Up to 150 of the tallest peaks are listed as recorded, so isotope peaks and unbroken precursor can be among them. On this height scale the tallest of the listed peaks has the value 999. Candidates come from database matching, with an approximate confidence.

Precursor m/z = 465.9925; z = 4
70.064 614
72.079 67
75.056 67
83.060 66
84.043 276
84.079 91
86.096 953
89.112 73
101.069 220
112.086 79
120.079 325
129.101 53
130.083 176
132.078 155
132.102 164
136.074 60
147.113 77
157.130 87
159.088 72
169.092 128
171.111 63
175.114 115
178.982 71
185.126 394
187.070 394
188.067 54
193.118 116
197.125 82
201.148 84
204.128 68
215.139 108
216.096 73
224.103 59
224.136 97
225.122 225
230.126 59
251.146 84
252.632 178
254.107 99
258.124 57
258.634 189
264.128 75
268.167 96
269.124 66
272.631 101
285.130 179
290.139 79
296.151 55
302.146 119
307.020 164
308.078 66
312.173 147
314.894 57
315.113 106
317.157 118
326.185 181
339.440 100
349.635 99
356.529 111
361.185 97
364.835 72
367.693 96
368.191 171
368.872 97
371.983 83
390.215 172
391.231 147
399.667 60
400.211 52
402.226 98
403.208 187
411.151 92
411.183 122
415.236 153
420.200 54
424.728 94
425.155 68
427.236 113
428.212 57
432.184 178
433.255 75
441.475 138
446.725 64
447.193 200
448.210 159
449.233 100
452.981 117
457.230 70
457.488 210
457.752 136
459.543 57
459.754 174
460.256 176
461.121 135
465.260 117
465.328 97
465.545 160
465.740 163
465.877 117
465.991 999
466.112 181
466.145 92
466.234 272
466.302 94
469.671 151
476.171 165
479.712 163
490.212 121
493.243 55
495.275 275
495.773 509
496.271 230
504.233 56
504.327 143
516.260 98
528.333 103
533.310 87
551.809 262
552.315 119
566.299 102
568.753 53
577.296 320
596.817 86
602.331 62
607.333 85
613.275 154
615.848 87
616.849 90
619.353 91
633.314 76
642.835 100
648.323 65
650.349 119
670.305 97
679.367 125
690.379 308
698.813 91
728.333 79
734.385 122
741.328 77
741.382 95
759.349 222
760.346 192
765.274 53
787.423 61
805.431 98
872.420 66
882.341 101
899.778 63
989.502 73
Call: KGC[Carbamidomethyl]TPSQLALAWVHHR (prob. 0.90)
PTMs: carbamidomethylation on C3; Calculated monoisotopic mass: 1859.9577 Da; Matched intensity: 27%; Bonds covered: 10 of 15; Precursor neutral mass: 1859.941 Da
Peak assignments:
312.173: y2
449.233: y3
225.122: y3^2+
734.385: y5
367.693: y5^2+
805.431: y6
403.208: y6^2+
459.754: y7^2+
495.275: y8^2+
551.809: y9^2+
615.848: y10^2+
447.193: b4
224.103: b4^2+
272.631: b5^2+
759.349: b7
872.420: b8
607.333: y10-NH3^2+
650.349: y11-H2O^2+
613.275: b6-H2O
741.328: b7-H2O
648.323: b12-H2O^2+
70.064: imm. P
72.079: imm. V
84.043: imm. Q-NH3
84.079: imm. K-NH3
86.096: imm. L/I
112.086: imm. R-NH3
159.088: imm. W
460.256: y7^2+ M+1
552.315: y9^2+ M+1
760.346: b7 M+1

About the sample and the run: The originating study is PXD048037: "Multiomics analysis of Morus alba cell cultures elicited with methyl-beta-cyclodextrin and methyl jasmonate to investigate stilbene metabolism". This one is from Morus alba. Recorded for this sample: material: suspension culture cells; extract: total protein, phenol extraction, tryptic digest. Cleaved with trypsin. Fragmentation by CID; spectra measured on 6550 iFunnel Q-TOF LC/MS.